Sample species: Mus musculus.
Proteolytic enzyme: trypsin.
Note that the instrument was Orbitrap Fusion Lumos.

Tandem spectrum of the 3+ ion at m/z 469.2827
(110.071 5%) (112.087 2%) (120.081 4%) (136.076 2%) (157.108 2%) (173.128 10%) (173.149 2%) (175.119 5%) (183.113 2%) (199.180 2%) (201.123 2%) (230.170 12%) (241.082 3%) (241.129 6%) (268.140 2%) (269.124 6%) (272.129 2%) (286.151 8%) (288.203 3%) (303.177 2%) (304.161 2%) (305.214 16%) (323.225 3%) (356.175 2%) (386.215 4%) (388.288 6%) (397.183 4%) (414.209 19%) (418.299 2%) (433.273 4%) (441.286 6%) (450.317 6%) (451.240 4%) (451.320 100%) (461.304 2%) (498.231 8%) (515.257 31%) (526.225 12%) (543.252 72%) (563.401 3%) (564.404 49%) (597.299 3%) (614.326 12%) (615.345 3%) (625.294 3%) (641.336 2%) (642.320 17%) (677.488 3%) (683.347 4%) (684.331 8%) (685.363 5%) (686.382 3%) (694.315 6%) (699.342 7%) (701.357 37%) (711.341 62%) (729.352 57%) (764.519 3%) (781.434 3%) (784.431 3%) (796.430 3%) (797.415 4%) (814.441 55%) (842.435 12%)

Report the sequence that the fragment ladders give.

Given a precursor m/z of 469.2827 and a charge of 3+, the neutral mass equals 1404.826 Da.

y series read C-terminus first; origin at water plus a proton (19.018):
y1 451.320: +432.302 = K(+304.21)
y2 564.404: +113.084 = L/I
y3 677.488: +113.084 = L/I
y4 764.519: +87.031 = S
Mass difference, last y ion to MH+: 641.31 = a stretch that the mass alone does not identify

Stepping through the b ions from the N-terminus, beginning from a proton (1.007):
b2 286.151: +285.144 = a gap, perhaps E + R, or V + W
b3 414.209: +128.058 = Q
b4 543.252: +129.043 = E
b5 642.320: +99.068 = V
b6 729.352: +87.032 = S
b7 842.435: +113.083 = L/I
What remains between the final b ion and the whole peptide (MH+, less water)? 545.39 = a gap, perhaps K(+304.21) + L/I

Partial sequence: [285.144]QEVSLLK[+304.2071]. Read L as L or I.

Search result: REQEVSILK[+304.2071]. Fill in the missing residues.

RE accounts for the 285.144 gap (calc. 285.144).
Its calculated mass is 1404.826 Da, and the precursor gives 1404.826.

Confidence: 99%
Peaks accounted for:
451.320 → y1+
543.252 → b4+
711.341 → b6-H2O+
729.352 → b6+
814.441 → a7+
564.404 → y2+
701.357 → a6+
515.257 → a4+
414.209 → b3+
642.320 → b5+
305.214 → cleaved tag
614.326 → a5+
842.435 → b7+
526.225 → b4-NH3+
173.128 → SI-CO internal
286.151 → b2+
269.124 → b2-NH3+
386.215 → a3+
397.183 → b3-NH3+
764.519 → y4+
677.488 → y3+
625.294 → b5-NH3+
272.129 → b4++
356.175 → b6-H2O++
201.123 → SI internal
112.087 → immonium R-NH3
183.113 → SI-H2O internal
268.140 → b2-H2O+